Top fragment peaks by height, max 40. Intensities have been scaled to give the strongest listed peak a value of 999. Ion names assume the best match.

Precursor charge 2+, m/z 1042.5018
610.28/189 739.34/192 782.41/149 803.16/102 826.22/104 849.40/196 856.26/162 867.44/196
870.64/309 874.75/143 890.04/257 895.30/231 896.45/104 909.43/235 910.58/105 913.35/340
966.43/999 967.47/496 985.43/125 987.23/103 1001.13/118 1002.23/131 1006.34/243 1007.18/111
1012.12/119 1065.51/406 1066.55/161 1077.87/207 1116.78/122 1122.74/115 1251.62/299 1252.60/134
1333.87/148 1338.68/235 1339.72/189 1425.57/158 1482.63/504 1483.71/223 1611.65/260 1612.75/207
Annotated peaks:
| m/z | ion |
|---|---|
| 610.28 | y4 |
| 739.34 | y5 |
| 870.64 | y15^2 |
| 909.43 | y7 |
| 910.58 | y7 iso1 |
| 966.43 | y8 |
| 967.47 | y8 iso1 |
| 985.43 | y17^2 |
| 1065.51 | y9 |
| 1066.55 | y9 iso1 |
| 1251.62 | y10 |
| 1252.60 | y10 iso1 |
| 1338.68 | y11 |
| 1339.72 | y11 iso1 |
| 1425.57 | y12 |
| 1482.63 | y13 |
| 1483.71 | y13 iso1 |
| 1611.65 | y14 |
| 1612.75 | y14 iso1 |
Matches:
- NTEKEGSSWVGGIEK(cam)YSR	0.55
- NTEKEGSSWVGGIE(cam)KYSR	0.15
Precursor neutral mass: 2082.989 Da

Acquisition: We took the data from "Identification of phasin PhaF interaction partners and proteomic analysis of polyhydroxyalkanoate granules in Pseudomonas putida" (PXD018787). Taxon: Pseudomonas putida KT2440. The sample: strain: KT2440; material: soluble cell lysate, Ni-Sepharose eluate; treatment: His6-PhaF bait pull-down; medium: M63 nitrogen-limited minimal medium with 15 mM sodium octanoate; time: 24 hours; extract: Ni-Sepharose affinity elution. Peptides were generated by digestion with trypsin. Precursors were fragmented using CID; instrument: LTQ Orbitrap Velos. Fragment m/z values are accurate only to about 0.5.